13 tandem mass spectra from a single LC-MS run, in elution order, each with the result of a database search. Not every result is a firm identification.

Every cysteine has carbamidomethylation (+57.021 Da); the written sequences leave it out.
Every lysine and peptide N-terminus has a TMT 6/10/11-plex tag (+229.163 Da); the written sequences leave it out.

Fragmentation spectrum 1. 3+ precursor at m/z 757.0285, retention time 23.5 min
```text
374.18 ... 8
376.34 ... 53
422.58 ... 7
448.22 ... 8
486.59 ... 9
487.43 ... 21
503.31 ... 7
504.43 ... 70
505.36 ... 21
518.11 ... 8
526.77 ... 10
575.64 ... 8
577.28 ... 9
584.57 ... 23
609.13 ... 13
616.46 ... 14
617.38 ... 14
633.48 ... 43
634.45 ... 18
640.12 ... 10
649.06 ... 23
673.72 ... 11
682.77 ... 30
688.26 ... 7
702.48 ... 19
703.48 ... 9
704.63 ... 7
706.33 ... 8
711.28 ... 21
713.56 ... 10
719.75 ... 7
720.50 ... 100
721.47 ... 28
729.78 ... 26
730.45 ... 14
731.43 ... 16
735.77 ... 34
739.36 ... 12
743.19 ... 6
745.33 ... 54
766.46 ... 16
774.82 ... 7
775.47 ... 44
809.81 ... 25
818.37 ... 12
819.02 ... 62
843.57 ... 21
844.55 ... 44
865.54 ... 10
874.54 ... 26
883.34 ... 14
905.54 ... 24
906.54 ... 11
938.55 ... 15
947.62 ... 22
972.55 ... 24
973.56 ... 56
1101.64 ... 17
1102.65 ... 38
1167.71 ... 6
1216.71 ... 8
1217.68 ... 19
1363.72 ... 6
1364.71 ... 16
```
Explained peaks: y_1 at 376.34, y_2 at 504.43, y_3 at 633.48, y_4 at 720.50, y_6 at 905.54, y_8 at 1167.71, y_8^2 at 584.57, y_9^2 at 649.06, y_10^2 at 713.56, b_4 at 617.38, b_5 at 731.43, b_6 at 844.55, b_7 at 973.56, b_8 at 1102.65, b_9 at 1217.68, b_10 at 1364.71, b_10^2 at 682.77, b_11^2 at 711.28, b_12^2 at 775.47, b_13^2 at 819.02, b_14^2 at 883.34, b_15^2 at 947.62, y_3-NH3 at 616.46, b_12-H2O^2 at 766.46, b_14-H2O^2 at 874.54, b_15-H2O^2 at 938.55, y_2-NH3 or b_7^2 at 487.43, y_4-H2O or b_11-H2O^2 at 702.48, y_2 iso1 at 505.36, y_3 iso1 at 634.45, y_4 iso1 at 721.47, y_6 iso1 at 906.54
Possible sequences: {"N(+0.98)SGQNLEEDM(+15.99)GQSEQK": 0.75, "NSGQ(+0.98)NLEEDM(+15.99)GQSEQK": 0.15, "NSGQN(+0.98)LEEDM(+15.99)GQSEQK": 0.10}
Localization is not certain.
Protein: GrpE protein homolog 1, mitochondrial (GRPEL1, Q9HAV7)
Observed mass: 2268.064 Da

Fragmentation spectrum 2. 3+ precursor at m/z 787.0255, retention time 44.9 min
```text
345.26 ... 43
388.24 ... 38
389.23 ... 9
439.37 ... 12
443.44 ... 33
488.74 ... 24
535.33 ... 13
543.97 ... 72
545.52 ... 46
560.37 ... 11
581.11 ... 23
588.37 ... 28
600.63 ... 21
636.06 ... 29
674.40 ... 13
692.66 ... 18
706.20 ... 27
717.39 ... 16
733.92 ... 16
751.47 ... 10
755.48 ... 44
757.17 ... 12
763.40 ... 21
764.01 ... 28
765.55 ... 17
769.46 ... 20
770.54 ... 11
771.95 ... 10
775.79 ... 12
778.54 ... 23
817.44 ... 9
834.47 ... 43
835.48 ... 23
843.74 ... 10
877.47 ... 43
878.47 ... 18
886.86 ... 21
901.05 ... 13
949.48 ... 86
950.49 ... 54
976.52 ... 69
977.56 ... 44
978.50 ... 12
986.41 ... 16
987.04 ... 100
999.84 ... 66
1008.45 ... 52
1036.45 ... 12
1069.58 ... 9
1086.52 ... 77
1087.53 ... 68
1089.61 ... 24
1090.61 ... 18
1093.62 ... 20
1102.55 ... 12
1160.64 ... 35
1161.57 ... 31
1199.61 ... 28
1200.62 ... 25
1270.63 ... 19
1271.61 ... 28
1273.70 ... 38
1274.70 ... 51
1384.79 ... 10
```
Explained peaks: y_3 at 388.24, y_5 at 560.37, y_6 at 674.40, y_7 at 834.47, y_8 at 949.48, y_9 at 1086.52, y_9^2 at 543.97, y_10 at 1199.61, y_10^2 at 600.63, y_11 at 1270.63, y_11^2 at 636.06, y_12^2 at 692.66, y_15^2 at 886.86, b_1 at 345.26, b_3 at 588.37, b_4 at 717.39, b_5 at 877.47, b_6 at 976.52, b_7 at 1089.61, b_7^2 at 545.52, b_8 at 1160.64, b_9 at 1273.70, b_10^2 at 706.20, b_11^2 at 763.40, b_12^2 at 843.74, b_15^2 at 986.41, b_16^2 at 1036.45, y_7-NH3 at 817.44, y_3 iso1 at 389.23, y_7 iso1 at 835.48, b_5 iso1 at 878.47, y_8 iso1 at 950.49, b_6 iso1 at 977.56, b_7 iso1 at 1090.61, b_8 iso1 at 1161.57, y_10 iso1 at 1200.62
Possible sequences: {"N(+0.98)QDECVIALHDCNGDVNR": 0.75, "NQ(+0.98)DECVIALHDCNGDVNR": 0.25}
Localization is not certain.
Protein: Ubiquitin-associated protein 2-like (UBAP2L, Q14157)
Observed mass: 2358.055 Da

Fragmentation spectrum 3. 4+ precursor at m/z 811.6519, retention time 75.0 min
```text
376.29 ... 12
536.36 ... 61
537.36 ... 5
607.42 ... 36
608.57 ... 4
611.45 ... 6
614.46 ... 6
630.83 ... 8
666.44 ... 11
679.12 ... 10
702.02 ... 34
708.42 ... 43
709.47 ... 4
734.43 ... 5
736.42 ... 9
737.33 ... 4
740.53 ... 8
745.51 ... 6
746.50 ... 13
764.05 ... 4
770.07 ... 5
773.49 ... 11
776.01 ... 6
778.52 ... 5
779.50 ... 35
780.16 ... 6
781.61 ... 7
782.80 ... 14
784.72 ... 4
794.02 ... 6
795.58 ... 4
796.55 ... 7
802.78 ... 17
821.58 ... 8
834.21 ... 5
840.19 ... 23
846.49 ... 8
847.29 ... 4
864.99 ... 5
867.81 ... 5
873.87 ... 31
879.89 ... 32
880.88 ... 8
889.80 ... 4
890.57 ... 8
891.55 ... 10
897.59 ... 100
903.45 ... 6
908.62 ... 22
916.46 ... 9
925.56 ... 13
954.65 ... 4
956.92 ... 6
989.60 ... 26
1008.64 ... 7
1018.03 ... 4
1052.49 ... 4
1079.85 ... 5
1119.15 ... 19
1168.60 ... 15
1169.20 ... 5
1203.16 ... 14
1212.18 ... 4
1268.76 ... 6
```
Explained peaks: y_1 at 376.29, y_2 at 536.36, y_3 at 607.42, y_4 at 708.42, y_5 at 821.58, y_6 at 908.62, y_17^2 at 956.92, b_7^2 at 630.83, b_8^2 at 666.44, b_9^2 at 702.02, b_10^2 at 745.51, b_12^2 at 846.49, b_14^2 at 925.56, b_16^2 at 1018.03, b_18^2 at 1119.15, b_19^2 at 1168.60, b_20^2 at 1212.18, b_21^2 at 1268.76, y_6-NH3 at 891.55, b_14-H2O^2 at 916.46, b_17-H2O^2 at 1052.49, b_20-H2O^2 at 1203.16, b_15^2 or y_7-H2O at 989.60, y_2 iso1 at 537.36, y_3 iso1 at 608.57, y_4 iso1 at 709.47
Possible sequences: {"KGGSY(+79.97)TQAASSDSAQGSDVSLTACK": 0.85, "KGGS(+79.97)YTQAASSDSAQGSDVSLTACK": 0.05}
Localization is not certain.
Mods: phosphorylation on Y5
Formula: C123[13C]12H223N33[15N]3O51PS
Bonds covered: 14 of 24
Protein: HLA class I histocompatibility antigen, A alpha chain (HLA-A, P04439)
Observed mass: 3242.578 Da

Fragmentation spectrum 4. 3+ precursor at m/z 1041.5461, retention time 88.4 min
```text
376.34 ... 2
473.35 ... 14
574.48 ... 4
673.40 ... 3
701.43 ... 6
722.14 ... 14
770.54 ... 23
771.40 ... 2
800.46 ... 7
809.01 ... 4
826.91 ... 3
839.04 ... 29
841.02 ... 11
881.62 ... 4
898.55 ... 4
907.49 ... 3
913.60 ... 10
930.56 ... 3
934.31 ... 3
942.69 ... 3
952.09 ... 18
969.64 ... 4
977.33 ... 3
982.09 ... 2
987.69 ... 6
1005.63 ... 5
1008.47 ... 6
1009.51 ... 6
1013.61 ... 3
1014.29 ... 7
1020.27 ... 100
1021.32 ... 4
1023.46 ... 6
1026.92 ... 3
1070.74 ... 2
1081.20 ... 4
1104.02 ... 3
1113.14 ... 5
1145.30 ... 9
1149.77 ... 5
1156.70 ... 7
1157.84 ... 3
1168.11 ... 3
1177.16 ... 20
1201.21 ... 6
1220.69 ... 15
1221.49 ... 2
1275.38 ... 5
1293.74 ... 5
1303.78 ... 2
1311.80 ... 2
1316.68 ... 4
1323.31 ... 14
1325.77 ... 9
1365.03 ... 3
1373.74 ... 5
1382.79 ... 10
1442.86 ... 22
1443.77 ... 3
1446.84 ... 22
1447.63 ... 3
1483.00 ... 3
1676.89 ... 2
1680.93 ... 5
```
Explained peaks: y_1 at 376.34, y_2 at 473.35, y_3 at 574.48, y_5 at 770.54, y_6 at 898.55, y_7 at 969.64, y_8 at 1070.74, y_12 at 1442.86, y_12^2 at 722.14, y_14 at 1676.89, y_14^2 at 839.04, y_16^2 at 952.09, y_17^2 at 987.69, y_22^2 at 1201.21, y_24^2 at 1323.31, y_25^2 at 1373.74, b_9 at 1149.77, b_10 at 1220.69, b_12 at 1446.84, b_14 at 1680.93, b_14^2 at 841.02, b_20^2 at 1113.14, b_21^2 at 1177.16, b_24^2 at 1325.77, y_6-NH3 at 881.62, b_21-H2O^2 at 1168.11, b_24-H2O^2 at 1316.68, y_5 iso1 at 771.40, b_10 iso1 at 1221.49, y_12 iso1 at 1443.77
Possible sequences: {"M(+15.99)TPFPATSAAPEPHPSTSTAQPVTPK": 0.99}
Mods: oxidation on M1
Formula: C133[13C]8H222N32[15N]2O43S
Bonds covered: 14 of 25
Protein: Mediator of DNA damage checkpoint protein 1 (MDC1, Q14676)
Observed mass: 3121.616 Da

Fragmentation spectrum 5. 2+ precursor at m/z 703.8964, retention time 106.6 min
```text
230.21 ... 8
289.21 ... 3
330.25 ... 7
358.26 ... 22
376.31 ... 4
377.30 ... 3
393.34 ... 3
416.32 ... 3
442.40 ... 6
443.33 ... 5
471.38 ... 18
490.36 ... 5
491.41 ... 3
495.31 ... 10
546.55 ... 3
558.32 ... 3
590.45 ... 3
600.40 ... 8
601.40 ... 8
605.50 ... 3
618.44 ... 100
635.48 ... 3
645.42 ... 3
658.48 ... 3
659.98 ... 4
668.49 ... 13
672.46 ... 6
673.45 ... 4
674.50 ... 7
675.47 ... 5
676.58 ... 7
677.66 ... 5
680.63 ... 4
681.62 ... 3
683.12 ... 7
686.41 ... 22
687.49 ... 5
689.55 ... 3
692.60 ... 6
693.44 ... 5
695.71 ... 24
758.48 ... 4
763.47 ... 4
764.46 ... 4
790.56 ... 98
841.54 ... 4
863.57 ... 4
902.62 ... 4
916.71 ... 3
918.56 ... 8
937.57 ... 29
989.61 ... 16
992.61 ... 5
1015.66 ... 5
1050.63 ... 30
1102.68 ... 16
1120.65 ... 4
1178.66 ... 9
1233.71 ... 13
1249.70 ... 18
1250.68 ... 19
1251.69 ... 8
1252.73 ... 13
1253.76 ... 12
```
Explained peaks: none made
Possible sequences: no peptide assigned
Observed mass: 1405.778 Da

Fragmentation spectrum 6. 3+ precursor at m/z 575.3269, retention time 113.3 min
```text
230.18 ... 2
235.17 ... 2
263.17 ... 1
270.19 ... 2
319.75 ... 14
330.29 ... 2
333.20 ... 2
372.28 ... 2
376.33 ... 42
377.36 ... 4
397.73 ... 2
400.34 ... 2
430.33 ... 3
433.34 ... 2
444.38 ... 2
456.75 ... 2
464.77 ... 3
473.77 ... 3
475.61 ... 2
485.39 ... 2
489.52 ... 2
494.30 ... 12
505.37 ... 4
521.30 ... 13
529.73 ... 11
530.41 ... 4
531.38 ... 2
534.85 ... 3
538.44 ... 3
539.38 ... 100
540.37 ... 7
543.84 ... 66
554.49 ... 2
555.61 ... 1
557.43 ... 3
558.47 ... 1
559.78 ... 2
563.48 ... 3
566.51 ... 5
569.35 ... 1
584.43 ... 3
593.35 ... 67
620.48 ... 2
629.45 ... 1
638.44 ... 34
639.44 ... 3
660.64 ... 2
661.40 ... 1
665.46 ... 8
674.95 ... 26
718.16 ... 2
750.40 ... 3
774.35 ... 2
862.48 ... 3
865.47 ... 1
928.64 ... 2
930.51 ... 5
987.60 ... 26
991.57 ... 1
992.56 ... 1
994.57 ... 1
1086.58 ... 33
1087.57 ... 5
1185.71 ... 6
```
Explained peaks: y_1 at 376.33, y_2 at 505.37, y_3 at 665.46, y_7^2 at 539.38, b_7^2 at 430.33, b_8^2 at 473.77, b_11^2 at 674.95, b_8-H2O^2 at 464.77, b_9-H2O^2 at 521.30, y_1 iso1 at 377.36
Possible sequences: {"SSGVSVLSLCEK": 0.99}
Mods: only the fixed ones
Formula: C68[13C]8H132N16[15N]2O24S
Bonds covered: 6 of 11
Protein: Proliferation-associated protein 2G4 (PA2G4, Q9UQ80)
Observed mass: 1722.959 Da

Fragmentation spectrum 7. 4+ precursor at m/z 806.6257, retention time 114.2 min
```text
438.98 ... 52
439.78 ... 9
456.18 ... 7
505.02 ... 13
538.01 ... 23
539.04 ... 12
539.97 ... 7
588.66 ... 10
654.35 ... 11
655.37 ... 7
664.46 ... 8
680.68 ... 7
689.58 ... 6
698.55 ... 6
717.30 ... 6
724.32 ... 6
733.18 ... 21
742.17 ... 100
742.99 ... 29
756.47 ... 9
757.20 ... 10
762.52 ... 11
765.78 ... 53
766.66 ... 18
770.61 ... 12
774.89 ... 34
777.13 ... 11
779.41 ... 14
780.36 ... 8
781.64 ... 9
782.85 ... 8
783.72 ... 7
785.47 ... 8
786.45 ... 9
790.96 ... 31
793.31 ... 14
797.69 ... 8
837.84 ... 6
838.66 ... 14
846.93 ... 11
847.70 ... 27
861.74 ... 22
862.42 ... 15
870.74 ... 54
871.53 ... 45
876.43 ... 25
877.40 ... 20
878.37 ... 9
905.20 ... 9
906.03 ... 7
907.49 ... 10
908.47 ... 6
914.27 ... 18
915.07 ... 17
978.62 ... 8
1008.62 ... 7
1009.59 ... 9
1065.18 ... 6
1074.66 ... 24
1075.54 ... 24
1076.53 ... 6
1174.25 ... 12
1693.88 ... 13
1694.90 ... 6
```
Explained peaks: y_7 at 876.43, y_7^2 at 438.98, y_9^2 at 538.01, y_10^2 at 588.66, y_13^2 at 765.78, y_15^2 at 870.74, y_16^2 at 914.27, b_4 at 664.46, b_6 at 907.49, b_7 at 1008.62, b_11^2 at 698.55, b_12^2 at 742.17, b_14^2 at 846.93, y_13-H2O^2 at 756.47, y_16-H2O^2 at 905.20, b_13-H2O^2 at 781.64, y_6 or b_5 at 779.41, y_9 or b_18^2 at 1074.66, b_6 iso1 at 908.47
Possible sequences: {"YSLADQTSGDQSPLPPCTPTPPCAEM(+15.99)R as its M+2 isotope": 0.80, "YSLADQ(+0.98)TSGDQSPLPPCTPTPPCAEM(+15.99)R as its M+1 isotope": 0.05, "none of these": 0.15}
A deamidated peptide is hard to tell from a heavier isotope of the unmodified one.
Protein: Tyrosine-protein phosphatase non-receptor type 11 (PTPN11, Q06124)
Observed mass: 3222.474 Da (M+2 peak)

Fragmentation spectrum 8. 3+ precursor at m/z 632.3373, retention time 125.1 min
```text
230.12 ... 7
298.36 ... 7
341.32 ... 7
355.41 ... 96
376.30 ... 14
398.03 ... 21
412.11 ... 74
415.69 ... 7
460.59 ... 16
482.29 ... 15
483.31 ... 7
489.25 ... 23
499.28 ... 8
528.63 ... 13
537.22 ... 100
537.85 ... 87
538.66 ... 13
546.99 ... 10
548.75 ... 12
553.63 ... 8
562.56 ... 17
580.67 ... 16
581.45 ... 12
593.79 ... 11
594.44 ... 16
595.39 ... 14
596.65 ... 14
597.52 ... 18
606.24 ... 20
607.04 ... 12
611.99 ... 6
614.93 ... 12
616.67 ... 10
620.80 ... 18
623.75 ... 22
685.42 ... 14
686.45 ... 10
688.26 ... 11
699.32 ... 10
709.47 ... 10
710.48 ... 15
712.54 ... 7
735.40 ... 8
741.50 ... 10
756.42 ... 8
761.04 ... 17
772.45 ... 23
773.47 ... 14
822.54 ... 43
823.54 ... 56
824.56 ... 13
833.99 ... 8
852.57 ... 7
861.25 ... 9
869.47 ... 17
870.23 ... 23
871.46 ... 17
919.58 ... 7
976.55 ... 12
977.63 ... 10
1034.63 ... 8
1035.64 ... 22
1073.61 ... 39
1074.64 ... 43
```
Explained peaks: y_4 at 499.28, y_6 at 685.42, y_7 at 772.45, y_10 at 1073.61, y_10^2 at 537.22, y_11^2 at 593.79, b_2 at 482.29, b_3^2 at 298.36, b_4 at 709.47, b_4^2 at 355.41, b_5 at 822.54, b_5^2 at 412.11, b_8^2 at 562.56, b_9^2 at 606.24, b_14^2 at 861.25, y_8^2 or b_6^2 at 460.59, y_9 or b_7 at 976.55, b_2 iso1 at 483.31, y_7 iso1 at 773.47
Possible sequences: {"DHINLPGFSGQ(+0.98)NPLR": 0.80, "DHINLPGFSGQN(+0.98)PLR": 0.15}
Localization is not certain.
Protein: Purine nucleoside phosphorylase (PNP, P00491)
Observed mass: 1893.990 Da

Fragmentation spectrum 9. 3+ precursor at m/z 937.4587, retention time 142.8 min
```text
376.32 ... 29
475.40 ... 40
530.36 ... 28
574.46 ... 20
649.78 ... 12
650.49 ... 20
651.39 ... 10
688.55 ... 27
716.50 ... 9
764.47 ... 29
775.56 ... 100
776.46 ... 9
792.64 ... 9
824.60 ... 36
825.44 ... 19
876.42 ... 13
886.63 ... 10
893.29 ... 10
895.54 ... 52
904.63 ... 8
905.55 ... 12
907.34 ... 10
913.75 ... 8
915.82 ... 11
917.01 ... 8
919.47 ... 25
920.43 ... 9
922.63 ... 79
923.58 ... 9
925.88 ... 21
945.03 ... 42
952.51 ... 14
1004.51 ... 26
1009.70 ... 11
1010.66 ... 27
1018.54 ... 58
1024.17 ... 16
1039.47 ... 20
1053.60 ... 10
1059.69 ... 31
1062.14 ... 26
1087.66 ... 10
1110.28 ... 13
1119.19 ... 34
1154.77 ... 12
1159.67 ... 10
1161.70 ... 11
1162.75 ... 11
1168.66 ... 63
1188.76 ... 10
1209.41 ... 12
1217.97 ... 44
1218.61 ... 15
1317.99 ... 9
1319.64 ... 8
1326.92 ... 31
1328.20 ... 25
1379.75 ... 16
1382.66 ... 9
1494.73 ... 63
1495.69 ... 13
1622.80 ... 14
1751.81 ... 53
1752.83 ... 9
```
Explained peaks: y_1 at 376.32, y_2 at 475.40, y_3 at 574.46, y_4 at 688.55, y_5 at 775.56, y_6 at 922.63, y_7 at 1059.69, y_8 at 1188.76, y_10^2 at 716.50, y_14^2 at 886.63, y_17^2 at 1024.17, b_4 at 764.47, b_5 at 895.54, b_6 at 952.51, b_7 at 1039.47, b_11 at 1379.75, b_12 at 1494.73, b_13 at 1622.80, b_14 at 1751.81, b_14^2 at 876.42, b_15^2 at 945.03, b_16^2 at 1018.54, b_17^2 at 1062.14, b_18^2 at 1119.19, b_19^2 at 1168.66, y_6-H2O at 904.63, y_6-NH3 at 905.55, b_16-H2O^2 at 1009.70, b_18-H2O^2 at 1110.28, b_19-H2O^2 at 1159.67, y_7^2 or y_12^3 at 530.36, y_20^2 or b_20^2 at 1217.97, y_5 iso1 at 776.46, y_6 iso1 at 923.58, b_12 iso1 at 1495.69, b_14 iso1 at 1752.83
Possible sequences: {"FCNIMGSSN(-17.03)GVDQEHFSNVVK": 0.65, "none of these": 0.35}
Observed mass: 2809.354 Da

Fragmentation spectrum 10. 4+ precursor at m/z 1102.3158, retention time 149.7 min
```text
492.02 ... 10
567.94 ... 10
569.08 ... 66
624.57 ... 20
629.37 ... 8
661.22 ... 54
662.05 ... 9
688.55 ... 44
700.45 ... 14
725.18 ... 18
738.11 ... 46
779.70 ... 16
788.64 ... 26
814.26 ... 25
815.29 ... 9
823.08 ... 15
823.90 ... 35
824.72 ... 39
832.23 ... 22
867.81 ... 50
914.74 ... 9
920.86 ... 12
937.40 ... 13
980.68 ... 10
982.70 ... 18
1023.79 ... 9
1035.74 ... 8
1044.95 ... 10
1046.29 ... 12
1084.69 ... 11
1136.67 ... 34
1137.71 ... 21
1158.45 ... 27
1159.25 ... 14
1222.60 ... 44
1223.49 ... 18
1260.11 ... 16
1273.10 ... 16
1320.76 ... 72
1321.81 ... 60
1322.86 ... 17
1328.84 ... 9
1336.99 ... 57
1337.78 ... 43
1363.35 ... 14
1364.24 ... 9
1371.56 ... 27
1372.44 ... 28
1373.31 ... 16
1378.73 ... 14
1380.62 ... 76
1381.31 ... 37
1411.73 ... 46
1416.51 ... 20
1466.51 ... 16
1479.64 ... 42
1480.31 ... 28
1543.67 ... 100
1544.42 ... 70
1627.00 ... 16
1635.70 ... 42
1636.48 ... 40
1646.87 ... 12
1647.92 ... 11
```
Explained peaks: y_5 at 629.37, y_9^2 at 492.02, y_11 at 1136.67, y_11^2 at 569.08, y_13 at 1320.76, y_14^2 at 725.18, y_16 at 1646.87, y_16^2 at 823.90, y_20^2 at 1046.29, y_26^2 at 1372.44, y_28^2 at 1466.51, b_8^2 at 567.94, b_9^2 at 624.57, b_15^2 at 937.40, b_17^2 at 1044.95, b_19^2 at 1158.45, b_20^2 at 1222.60, b_21^2 at 1273.10, b_22^2 at 1336.99, b_23^2 at 1380.62, b_25^2 at 1479.64, b_26^2 at 1543.67, b_28^2 at 1635.70, y_26-H2O^2 at 1363.35, b_28-H2O^2 at 1627.00, y_6 or b_4 at 700.45, y_11 iso1 at 1137.71, y_13 iso1 at 1321.81, y_16 iso1 at 1647.92
Possible sequences: {"FEHGSPSYIQ(+0.98)VTSPLSQQVQTQSPTQPSPGPGQALQNVR": 0.30, "FEHGSPSYIQVTSPLSQ(+0.98)QVQTQSPTQPSPGPGQALQNVR": 0.20, "FEHGSPSYIQVTSPLSQQVQTQSPTQPSPGPGQALQNVR as its M+1 isotope": 0.20, "FEHGSPSYIQVTSPLSQQ(+0.98)VQTQSPTQPSPGPGQALQNVR": 0.10, "none of these": 0.20}
Observed mass: 4405.234 Da

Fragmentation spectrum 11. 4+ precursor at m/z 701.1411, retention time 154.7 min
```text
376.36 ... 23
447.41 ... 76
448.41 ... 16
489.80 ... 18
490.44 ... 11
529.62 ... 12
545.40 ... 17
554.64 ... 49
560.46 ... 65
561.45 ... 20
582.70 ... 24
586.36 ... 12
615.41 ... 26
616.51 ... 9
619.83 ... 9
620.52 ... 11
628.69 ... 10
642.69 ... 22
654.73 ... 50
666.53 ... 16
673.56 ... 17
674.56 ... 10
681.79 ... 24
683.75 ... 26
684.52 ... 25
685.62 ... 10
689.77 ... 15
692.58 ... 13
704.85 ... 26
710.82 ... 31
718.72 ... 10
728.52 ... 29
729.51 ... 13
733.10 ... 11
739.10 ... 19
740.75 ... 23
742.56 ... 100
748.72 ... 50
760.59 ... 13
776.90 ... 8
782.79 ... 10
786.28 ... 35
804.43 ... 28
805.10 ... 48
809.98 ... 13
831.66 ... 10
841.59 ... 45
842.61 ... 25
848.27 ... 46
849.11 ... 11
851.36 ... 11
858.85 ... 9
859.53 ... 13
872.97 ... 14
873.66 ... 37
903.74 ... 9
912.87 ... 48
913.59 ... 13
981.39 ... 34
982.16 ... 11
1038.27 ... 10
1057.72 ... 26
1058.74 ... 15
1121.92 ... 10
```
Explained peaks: none made
Possible sequences: none found
Observed mass: 2800.535 Da

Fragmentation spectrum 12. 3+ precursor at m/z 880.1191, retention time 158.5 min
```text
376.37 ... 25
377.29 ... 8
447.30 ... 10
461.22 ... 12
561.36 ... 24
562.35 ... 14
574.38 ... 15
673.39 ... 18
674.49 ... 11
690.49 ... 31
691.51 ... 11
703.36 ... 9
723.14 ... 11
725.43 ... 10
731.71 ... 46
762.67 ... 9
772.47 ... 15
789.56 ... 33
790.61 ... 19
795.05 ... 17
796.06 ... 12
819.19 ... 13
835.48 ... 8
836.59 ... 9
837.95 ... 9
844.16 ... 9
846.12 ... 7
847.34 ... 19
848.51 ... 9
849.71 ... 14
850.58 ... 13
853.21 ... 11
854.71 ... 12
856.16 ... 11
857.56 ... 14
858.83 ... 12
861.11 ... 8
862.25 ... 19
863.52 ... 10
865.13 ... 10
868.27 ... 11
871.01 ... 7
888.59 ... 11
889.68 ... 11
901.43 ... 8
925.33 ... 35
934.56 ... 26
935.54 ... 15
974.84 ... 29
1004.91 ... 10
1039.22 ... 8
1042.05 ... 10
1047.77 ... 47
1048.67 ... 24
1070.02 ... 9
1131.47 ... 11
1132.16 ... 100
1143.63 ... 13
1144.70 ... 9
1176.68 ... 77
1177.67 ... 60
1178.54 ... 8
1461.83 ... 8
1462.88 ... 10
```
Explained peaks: y_1 at 376.37, y_3 at 561.36, y_4 at 690.49, y_5 at 789.56, y_6 at 888.59, y_11 at 1461.83, y_11^2 at 731.71, b_5 at 835.48, b_6 at 934.56, b_7 at 1047.77, b_8 at 1176.68, b_12^2 at 819.19, b_14^2 at 925.33, b_15^2 at 974.84, b_2 or y_2 at 447.30, y_1 iso1 at 377.29, y_4 iso1 at 691.51, y_5 iso1 at 790.61, b_6 iso1 at 935.54, b_7 iso1 at 1048.67, b_8 iso1 at 1177.67
Possible sequences: {"GCDCLVLEPSEM(+15.99)IVVENAK as its M+1 isotope": 0.99}
Mods: oxidation on M12
Formula: C106[13C]8H191N25[15N]2O37S3
Bonds covered: 10 of 18
Protein: Rap guanine nucleotide exchange factor 6 (RAPGEF6, Q8TEU7)
Observed mass: 2637.335 Da (M+1 peak)

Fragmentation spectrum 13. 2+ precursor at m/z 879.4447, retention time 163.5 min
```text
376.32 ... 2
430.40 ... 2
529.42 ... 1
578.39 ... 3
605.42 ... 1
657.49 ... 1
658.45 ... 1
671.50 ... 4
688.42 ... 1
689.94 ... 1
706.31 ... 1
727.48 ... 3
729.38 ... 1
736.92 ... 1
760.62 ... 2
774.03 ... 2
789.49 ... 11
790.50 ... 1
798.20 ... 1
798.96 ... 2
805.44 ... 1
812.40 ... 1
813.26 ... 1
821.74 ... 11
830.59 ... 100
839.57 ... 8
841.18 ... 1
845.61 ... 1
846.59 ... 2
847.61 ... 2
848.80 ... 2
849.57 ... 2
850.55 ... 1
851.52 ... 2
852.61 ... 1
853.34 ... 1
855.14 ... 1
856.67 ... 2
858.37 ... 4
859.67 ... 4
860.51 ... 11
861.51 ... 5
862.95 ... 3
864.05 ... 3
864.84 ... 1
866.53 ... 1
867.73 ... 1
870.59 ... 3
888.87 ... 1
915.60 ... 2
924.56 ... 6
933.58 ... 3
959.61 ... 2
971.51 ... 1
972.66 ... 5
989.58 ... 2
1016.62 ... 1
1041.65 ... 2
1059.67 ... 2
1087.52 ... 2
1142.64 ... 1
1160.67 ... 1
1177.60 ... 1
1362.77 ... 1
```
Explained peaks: y_7 at 671.50, y_9 at 933.58, b_7 at 972.66, b_6-H3PO4 at 727.48, b_8-H3PO4 at 989.58, a_8 at 1059.67, precursor-H3PO4^2 at 830.59, precursor-H2O^2 at 870.59
Possible sequences: {"NGGSLS(+79.97)FDAAVALAR": 0.30, "none of these": 0.70}
Observed mass: 1756.875 Da

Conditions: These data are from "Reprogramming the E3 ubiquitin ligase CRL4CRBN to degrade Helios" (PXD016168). Organism of origin: Homo sapiens. Sample conditions: run type: fraction series; strain: Jurkat; material: cells; health: T-cell acute lymphoblastic leukemia cell line; time: 4 hours; tmt channels: vehicle (DMSO) x3, ALV1 1 µM, ALV2 1 µM; fraction: 21. Digest: trypsin. Tandem mass spectra were obtained on Orbitrap Fusion Lumos by means of CID fragmentation. The fragment scans are low resolution (about ±0.5 m/z).